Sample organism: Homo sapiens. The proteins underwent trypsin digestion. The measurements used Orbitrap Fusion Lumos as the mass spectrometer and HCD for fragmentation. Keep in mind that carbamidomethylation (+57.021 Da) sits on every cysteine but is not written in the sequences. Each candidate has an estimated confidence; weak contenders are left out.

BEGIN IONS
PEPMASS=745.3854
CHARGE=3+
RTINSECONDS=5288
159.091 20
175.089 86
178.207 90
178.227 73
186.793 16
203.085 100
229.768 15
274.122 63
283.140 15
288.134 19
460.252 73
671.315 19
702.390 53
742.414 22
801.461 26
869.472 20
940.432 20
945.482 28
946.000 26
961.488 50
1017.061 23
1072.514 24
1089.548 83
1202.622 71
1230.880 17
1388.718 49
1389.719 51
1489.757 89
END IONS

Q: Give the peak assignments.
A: y5 (460.252), y6 +K[GG] (702.390), y7 +V (801.461), y8 +C (961.488), y9 +Q (1089.548), y10 +L (1202.622), y11 +W (1388.718), y12 +T (1489.757), b2 +MA (203.085), b3 +A (274.122), y9-NH3 (1072.514), a2 (175.089), internal TW (288.134), immonium W (159.091), y11 M+1 (1389.719)

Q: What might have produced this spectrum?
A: MAAASTLVTWLQCVK[GG]GANAK
Confidence: 99%

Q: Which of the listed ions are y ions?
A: y5, y6, y7, y8, y9, y10, y11 and y12.